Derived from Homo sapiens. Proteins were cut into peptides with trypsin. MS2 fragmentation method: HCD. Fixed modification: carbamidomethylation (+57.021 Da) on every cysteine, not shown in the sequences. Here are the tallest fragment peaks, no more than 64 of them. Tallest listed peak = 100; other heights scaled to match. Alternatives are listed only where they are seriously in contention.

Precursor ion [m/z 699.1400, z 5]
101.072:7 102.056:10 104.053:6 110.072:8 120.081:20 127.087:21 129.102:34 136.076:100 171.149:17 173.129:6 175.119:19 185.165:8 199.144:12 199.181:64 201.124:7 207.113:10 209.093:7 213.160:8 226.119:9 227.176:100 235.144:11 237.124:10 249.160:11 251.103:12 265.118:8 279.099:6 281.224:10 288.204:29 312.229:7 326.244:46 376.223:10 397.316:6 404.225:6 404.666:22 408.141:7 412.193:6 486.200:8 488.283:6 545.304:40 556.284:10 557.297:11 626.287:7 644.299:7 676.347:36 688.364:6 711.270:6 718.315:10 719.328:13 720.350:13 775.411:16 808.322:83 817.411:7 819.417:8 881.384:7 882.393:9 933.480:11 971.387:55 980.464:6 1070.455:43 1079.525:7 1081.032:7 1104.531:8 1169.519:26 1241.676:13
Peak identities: [(175.119, "y1 +R"), (288.204, "y2 +I"), (488.283, "y4 +AE"), (545.304, "y5 +G"), (676.347, "y6 +M"), (775.411, "y7 +V"), (933.480, "y9 +GT"), (644.299, "b6"), (1081.032, "y20-NH3^2"), (226.119, "b2-NH3"), (626.287, "b6-H2O"), (408.141, "internal YED"), (101.072, "imm(Q)"), (102.056, "imm(E)"), (104.053, "imm(M)"), (120.081, "imm(F)"), (136.076, "imm(Y)")]
Shortlist:
1. NKDQGTYEDYVEGLRVFDKEGNGTVMGAEIR as its M+1 isotope [90%]
PTMs: none
Theoretical neutral mass: 3489.6471 Da
Matched intensity: 29%
Backbone bonds with an ion: 8 of 30
From protein: Myosin light polypeptide 6 (MYL6, P60660)
Protein positions: 80-110